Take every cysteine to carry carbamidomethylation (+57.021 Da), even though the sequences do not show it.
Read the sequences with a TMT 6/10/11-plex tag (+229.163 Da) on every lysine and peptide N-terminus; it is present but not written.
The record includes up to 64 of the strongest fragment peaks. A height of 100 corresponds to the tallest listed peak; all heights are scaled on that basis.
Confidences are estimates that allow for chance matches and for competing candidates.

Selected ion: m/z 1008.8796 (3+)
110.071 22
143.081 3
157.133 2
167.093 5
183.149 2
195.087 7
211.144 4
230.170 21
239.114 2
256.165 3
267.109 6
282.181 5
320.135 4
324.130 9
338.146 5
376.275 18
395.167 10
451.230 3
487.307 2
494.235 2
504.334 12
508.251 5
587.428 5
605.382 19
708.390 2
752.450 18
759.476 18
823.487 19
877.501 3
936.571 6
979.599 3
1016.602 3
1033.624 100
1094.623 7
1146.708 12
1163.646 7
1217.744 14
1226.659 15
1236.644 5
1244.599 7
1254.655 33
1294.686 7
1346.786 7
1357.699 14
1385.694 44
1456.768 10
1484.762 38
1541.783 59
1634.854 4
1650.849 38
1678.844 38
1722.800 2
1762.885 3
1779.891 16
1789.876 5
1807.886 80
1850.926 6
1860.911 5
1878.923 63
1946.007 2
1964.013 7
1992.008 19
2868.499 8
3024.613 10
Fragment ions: 110.071 (imm. H); 167.093 (int. GH-CO); 183.149 (int. LP-CO); 195.087 (int. GH); 211.144 (int. LP); 230.170 (tag ion); 239.114 (int. HE-CO); 267.109 (int. HE); 282.181 (int. ALP); 320.135 (int. HEA-H2O); 324.130 (int. GHE); 338.146 (int. HEA); 376.275 (y(1)); 395.167 (int. GHEA); 451.230 (int. HEAL); 487.307 (y(2)-NH3); 504.334 (y(2)); 587.428 (b(1)); 605.382 (y(3)); 752.450 (y(4)); 759.476 (b(3)); 823.487 (y(5)); 936.571 (y(6)); 1016.602 (y(7)-NH3); 1033.624 (y(7)); 1094.623 (b(6)); 1146.708 (y(8)); 1217.744 (y(9)); 1226.659 (a(7)); 1236.644 (b(7)-H2O); 1254.655 (b(7)); 1346.786 (y(10)); 1357.699 (a(8)); 1385.694 (b(8)); 1456.768 (a(9)); 1484.762 (b(9)); 1541.783 (b(10)); 1650.849 (a(11)); 1678.844 (b(11)); 1779.891 (a(12)); 1789.876 (b(12)-H2O); 1807.886 (b(12)); 1850.926 (a(13)); 1860.911 (b(13)-H2O); 1878.923 (b(13)); 1964.013 (a(14)); 1992.008 (b(14)); 3024.613 (p)
Hits: {"KGDTFSCMVGHEALPLAFTQK": "confident, 99%"}
Mods: only the fixed ones | Species: Homo sapiens | Observed mass: 3023.617 Da | Order taken from the database: G2-D3, T4-S6

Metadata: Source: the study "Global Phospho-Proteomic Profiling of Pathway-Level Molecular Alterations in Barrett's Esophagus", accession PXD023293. The sample comes from Homo sapiens. Sample conditions: material: esophageal biopsy; multiplexed: Barrett's esophagus, paired adjacent normal and non-Barrett's control biopsies. The digesting enzyme was trypsin. Instrument | Q Exactive HF-X. Where isotope peaks gave a fragment's charge, it was converted to its singly charged m/z.